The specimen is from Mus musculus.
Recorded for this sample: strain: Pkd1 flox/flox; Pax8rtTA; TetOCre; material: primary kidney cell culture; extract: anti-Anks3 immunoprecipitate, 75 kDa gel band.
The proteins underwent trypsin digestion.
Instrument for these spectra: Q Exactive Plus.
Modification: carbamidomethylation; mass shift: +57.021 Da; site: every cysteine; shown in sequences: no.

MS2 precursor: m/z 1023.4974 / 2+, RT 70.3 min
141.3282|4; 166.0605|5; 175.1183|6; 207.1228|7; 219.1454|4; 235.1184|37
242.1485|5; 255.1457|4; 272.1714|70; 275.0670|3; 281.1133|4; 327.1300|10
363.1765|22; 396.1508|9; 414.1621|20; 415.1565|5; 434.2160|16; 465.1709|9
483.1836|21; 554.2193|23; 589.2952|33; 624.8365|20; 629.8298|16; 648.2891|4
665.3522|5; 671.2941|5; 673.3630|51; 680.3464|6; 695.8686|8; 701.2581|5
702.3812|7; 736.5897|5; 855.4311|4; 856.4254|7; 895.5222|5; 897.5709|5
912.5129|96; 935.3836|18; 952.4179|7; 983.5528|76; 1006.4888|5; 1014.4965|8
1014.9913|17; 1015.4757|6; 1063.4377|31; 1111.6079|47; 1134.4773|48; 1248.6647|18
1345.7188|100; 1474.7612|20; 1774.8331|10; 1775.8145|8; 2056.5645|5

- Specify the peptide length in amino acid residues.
  The peptide is 20 residues long.

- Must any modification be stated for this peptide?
  Affirmative: cyclisation to pyroglutamate on the N-terminus.

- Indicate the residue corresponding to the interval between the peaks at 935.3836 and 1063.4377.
  Gap of 128.0541 observed, consistent with residue mass 128.0586 for glutamine (Q).

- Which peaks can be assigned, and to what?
  175.1183 y1+, 272.1714 y2+, 589.2952 y5+, 702.3812 y6+, 912.5129 y8+, 983.5528 y9+, 1111.6079 y10+, 1248.6647 y11+, 624.8365 y11++, 1345.7188 y12+, 673.3630 y12++, 1474.7612 y13+, 327.1300 b4+, 414.1621 b5+, 935.3836 b10+, 1063.4377 b11+, 1134.4773 b12+, 1774.8331 b18+, 255.1457 y2-NH3+, 396.1508 b5-H2O+, 483.1836 b6-H2O+, 554.2193 b7-H2O+, 1014.4965 precursor-H2O++, 1014.9913 precursor-NH3++, 207.1228 PH-CO internal, 235.1184 PH internal, 363.1765 PHQ internal, 434.2160 PHQA internal

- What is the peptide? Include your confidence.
  [Gln->pyro-Glu]-QASGSSAEPHQAPLLSTEPR (almost certain)

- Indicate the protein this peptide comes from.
  LIM domain only 7 (Lmo7, A0AAQ4VMW3), residues 829 to 848.